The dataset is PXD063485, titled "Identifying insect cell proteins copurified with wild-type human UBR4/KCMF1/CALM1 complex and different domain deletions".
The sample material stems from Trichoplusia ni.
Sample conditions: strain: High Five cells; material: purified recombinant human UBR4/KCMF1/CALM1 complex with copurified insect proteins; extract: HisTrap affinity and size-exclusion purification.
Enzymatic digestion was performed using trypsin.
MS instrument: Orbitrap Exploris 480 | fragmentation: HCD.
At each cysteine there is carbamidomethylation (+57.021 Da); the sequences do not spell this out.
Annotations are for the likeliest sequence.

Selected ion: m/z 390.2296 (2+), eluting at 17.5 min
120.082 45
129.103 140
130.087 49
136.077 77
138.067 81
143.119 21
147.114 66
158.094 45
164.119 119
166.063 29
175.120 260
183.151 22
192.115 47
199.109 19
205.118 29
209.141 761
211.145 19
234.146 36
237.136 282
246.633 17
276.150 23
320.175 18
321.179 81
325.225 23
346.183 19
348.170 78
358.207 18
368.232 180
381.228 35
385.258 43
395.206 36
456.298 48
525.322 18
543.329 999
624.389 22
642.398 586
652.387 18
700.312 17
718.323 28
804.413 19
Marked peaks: y1-NH3 158.094, y1 175.120, internal PL-CO 183.151, a2 209.141, internal PL 211.145, b2 237.136, b5++ 246.633, y3-NH3 368.232, prec-H2O++ 381.228, y3 385.258, b4 395.206, y4 456.298, y5-H2O 525.322, y5 543.329, y6-H2O 624.389, y6 642.398
Peptide: HVSAPLR (very high)
PTMs: none | Molecular formula: C34H58N12O9 | Theoretical neutral mass: 778.4450 Da | Precursor error: -0.4 ppm | Matched intensity: 75% | From protein: Kinesin-like protein KIF20B isoform X1 (LOC113499871, A0A7E5W7P1)